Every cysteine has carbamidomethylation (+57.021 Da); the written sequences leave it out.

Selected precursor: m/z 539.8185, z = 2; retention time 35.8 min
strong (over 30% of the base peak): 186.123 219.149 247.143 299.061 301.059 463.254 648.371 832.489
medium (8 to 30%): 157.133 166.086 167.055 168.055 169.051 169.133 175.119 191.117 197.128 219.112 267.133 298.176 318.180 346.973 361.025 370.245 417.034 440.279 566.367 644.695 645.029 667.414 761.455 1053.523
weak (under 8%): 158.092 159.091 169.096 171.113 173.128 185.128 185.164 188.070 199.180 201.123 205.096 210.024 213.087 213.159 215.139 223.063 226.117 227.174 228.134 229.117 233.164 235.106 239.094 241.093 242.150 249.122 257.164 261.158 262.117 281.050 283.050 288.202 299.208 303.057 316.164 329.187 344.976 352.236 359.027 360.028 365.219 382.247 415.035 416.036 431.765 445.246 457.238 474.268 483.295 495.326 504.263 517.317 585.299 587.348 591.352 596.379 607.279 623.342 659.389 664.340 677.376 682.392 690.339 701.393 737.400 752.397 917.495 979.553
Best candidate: VFALLKEMK
Estimated confidence: moderate, 75%
Competing matches: n/a
Neutral mass: 1077.622 Da
Fragment assignments: a2 219.149, b2 247.143, b3 318.180, y5 648.371, y6 761.455, y7 832.489, y8 979.553

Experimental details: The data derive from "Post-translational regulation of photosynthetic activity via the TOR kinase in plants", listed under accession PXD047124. The sample was sourced from Nicotiana benthamiana. The sample: material: leaf; treatment: biotin labelling; time: 30 min; extract: streptavidin enrichment of biotinylated proteins. Protein cleavage by trypsin. MS instrument: Q Exactive | fragmentation: HCD.